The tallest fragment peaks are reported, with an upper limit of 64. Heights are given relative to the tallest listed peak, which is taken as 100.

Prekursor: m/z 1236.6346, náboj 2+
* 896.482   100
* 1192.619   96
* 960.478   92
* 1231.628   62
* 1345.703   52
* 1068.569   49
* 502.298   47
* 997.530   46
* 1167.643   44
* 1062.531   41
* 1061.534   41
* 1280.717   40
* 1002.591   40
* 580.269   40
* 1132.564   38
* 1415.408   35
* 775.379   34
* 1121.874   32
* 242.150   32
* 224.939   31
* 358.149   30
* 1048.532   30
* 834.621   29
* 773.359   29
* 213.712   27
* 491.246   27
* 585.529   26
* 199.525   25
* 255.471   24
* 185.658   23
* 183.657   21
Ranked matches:
1. IQNGWTDVDVIVATPDVM[Oxidation]GQLGK	high, 90%
Monoisotopic mass: 2471.2366 Da; Precursor error: +7.3 ppm; Explained intensity: 52%; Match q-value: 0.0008; Source protein: Large ribosomal subunit protein uL1 (rplA, Q8KG18); Organism: Chlorobaculum tepidum; Neutral mass: 2471.255 Da; Stretches of unproven order: I1-Q2, N3-I11, P15-M18, G19-K23
Identified fragments:
b2: 242.150
int(NGW): 358.149
y5: 502.298
y9-CH4SO: 896.482
y9: 960.478
y10-CH4SO: 997.530
y10: 1061.534
y10+i: 1062.531
y11-CH4SO: 1068.569
y11: 1132.564
y12-CH4SO: 1167.643
y12: 1231.628
y13-CH4SO: 1280.717

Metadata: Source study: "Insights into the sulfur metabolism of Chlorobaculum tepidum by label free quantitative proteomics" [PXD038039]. The sample was obtained from Chlorobaculum tepidum TLS. Digestion was done with trypsin. Precursor fragmentation: HCD.